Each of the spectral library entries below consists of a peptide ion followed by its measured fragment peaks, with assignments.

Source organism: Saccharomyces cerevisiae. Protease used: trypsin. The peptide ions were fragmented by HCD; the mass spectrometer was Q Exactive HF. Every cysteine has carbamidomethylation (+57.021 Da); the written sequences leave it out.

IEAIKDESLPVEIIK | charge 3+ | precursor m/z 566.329
mz=110.072 int=9, mz=120.081 int=36,
mz=129.102 int=63 (y1-H2O), mz=130.086 int=14 (y1-NH3),
mz=136.076 int=17, mz=143.118 int=35,
mz=147.113 int=29 (y1), mz=157.134 int=8,
mz=159.092 int=12, mz=169.134 int=12,
mz=171.113 int=11, mz=173.129 int=13,
mz=187.108 int=9, mz=197.128 int=14,
mz=199.182 int=4, mz=201.088 int=5,
mz=201.123 int=11, mz=203.104 int=5,
mz=212.285 int=5, mz=215.104 int=12,
mz=215.139 int=52 (a2), mz=217.133 int=9,
mz=226.119 int=5, mz=226.154 int=7,
mz=229.118 int=6, mz=230.113 int=6,
mz=242.188 int=5 (y2-H2O), mz=243.134 int=36 (b2),
mz=244.134 int=6, mz=245.128 int=7,
mz=260.197 int=15 (y2), mz=284.125 int=10,
mz=300.155 int=11, mz=302.136 int=10,
mz=314.172 int=22 (b3), mz=323.208 int=15,
mz=326.172 int=38 (int. PVE), mz=332.193 int=10,
mz=349.726 int=39 (y6^2), mz=369.215 int=9,
mz=373.281 int=10 (y3), mz=397.208 int=6,
mz=411.266 int=8, mz=428.255 int=6,
mz=431.263 int=7, mz=434.209 int=5,
mz=438.273 int=5, mz=439.256 int=41 (int. LPVE),
mz=460.203 int=6 (int. KDES), mz=483.255 int=5,
mz=490.264 int=5, mz=491.223 int=21,
mz=492.255 int=13, mz=502.325 int=18 (y4),
mz=524.346 int=5, mz=544.346 int=5,
mz=552.341 int=14 (int. PVEII), mz=555.275 int=7,
mz=557.293 int=5, mz=573.289 int=14,
mz=601.396 int=15 (y5), mz=604.311 int=19,
mz=614.632 int=5, mz=626.318 int=5,
mz=635.866 int=26 (y11^2), mz=637.331 int=5,
mz=638.332 int=5, mz=644.322 int=9,
mz=670.377 int=4 (b6), mz=686.357 int=5,
mz=698.446 int=100 (y6), mz=717.394 int=24,
mz=727.925 int=9 (y13^2), mz=728.443 int=7,
mz=729.418 int=7, mz=731.434 int=7,
mz=738.374 int=8, mz=739.386 int=13,
mz=757.408 int=6, mz=783.453 int=7,
mz=792.449 int=12 (y14^2), mz=811.530 int=5 (y7),
mz=846.449 int=6, mz=858.464 int=5,
mz=868.442 int=20 (b8-H2O), mz=872.492 int=5,
mz=885.450 int=5, mz=886.452 int=44 (b8),
mz=887.444 int=12, mz=898.577 int=8,
mz=917.508 int=8, mz=943.476 int=4,
mz=960.495 int=13, mz=983.507 int=7,
mz=999.539 int=6 (b9), mz=1027.615 int=8,
mz=1031.471 int=5, mz=1142.630 int=22 (y10),
mz=1270.717 int=8 (y11), mz=1382.911 int=5
Confidence: 0.98